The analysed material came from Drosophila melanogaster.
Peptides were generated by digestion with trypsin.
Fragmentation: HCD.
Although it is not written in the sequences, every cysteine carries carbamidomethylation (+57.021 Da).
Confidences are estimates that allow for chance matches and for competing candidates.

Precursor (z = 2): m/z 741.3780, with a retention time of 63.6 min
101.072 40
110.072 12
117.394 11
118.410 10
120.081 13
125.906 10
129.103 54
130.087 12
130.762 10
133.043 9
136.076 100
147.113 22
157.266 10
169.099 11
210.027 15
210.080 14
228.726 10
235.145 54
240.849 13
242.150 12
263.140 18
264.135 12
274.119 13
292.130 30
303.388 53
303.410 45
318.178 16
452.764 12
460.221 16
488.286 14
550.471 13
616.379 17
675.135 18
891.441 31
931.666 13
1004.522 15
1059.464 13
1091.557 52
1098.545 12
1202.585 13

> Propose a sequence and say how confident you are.
* VYQSLCDKGLGNK (0.99)

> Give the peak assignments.
147.113: y1, 318.178: y3, 488.286: y5, 616.379: y6, 891.441: y8, 1004.522: y9, 1091.557: y10, 263.140: b2, 129.103: y1-H2O, 130.087: y1-NH3, 1202.585: y11-NH3, 460.221: b4-H2O, 235.145: a2, 264.135: internal-YQ-CO, 292.130: internal-YQ, 101.072: Q immonium, 133.043: C(cam) immonium, 136.076: Y immonium